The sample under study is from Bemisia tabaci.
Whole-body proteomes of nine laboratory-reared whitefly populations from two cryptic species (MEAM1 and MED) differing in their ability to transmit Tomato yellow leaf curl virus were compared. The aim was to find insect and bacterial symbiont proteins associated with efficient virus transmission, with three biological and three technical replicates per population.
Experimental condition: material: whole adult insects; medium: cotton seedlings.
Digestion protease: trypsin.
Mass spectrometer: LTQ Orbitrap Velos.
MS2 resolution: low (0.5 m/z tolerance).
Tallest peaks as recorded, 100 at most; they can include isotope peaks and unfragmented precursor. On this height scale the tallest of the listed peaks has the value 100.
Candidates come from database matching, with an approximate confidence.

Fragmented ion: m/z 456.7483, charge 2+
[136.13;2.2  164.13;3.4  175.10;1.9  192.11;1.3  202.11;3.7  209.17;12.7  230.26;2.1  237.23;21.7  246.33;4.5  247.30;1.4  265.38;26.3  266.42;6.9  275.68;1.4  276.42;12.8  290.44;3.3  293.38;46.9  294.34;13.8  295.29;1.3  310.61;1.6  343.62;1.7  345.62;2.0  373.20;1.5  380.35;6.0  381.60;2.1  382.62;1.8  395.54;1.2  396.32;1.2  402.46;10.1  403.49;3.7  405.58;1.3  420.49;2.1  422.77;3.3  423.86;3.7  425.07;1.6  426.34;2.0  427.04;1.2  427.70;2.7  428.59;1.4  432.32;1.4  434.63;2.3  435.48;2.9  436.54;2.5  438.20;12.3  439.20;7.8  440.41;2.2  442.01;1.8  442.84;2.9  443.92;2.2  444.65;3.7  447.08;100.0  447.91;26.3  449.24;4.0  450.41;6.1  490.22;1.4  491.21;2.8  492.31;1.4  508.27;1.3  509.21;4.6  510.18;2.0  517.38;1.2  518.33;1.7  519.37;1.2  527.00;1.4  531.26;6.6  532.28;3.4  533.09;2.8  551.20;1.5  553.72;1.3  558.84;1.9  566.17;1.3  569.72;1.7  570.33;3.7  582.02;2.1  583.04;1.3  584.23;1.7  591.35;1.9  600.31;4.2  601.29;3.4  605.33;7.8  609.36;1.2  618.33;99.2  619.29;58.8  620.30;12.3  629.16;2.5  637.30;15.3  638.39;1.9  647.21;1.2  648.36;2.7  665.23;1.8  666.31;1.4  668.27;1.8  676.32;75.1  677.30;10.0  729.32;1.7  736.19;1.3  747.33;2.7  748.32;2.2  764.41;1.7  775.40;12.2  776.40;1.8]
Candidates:
1. HVASLETR: 99%
PTMs: none
Chemical formula: C38H65N13O13
Precursor mass error: -0.5 ppm
Bonds covered: 4 of 7
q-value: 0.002
Protein: Arrestin (BEMITA_LOCUS6213, A0A4Y6GPC4)
Position in protein: 258-265
Order not shown by the fragments: S4-E6, T7-R8
Annotated peaks: y5 = 605.33, y6 = 676.32, y7 = 775.40, b2 = 237.23, b6 = 637.30, a2 = 209.17, b6 M+1 = 638.39, y6 M+1 = 677.30, y7 M+1 = 776.40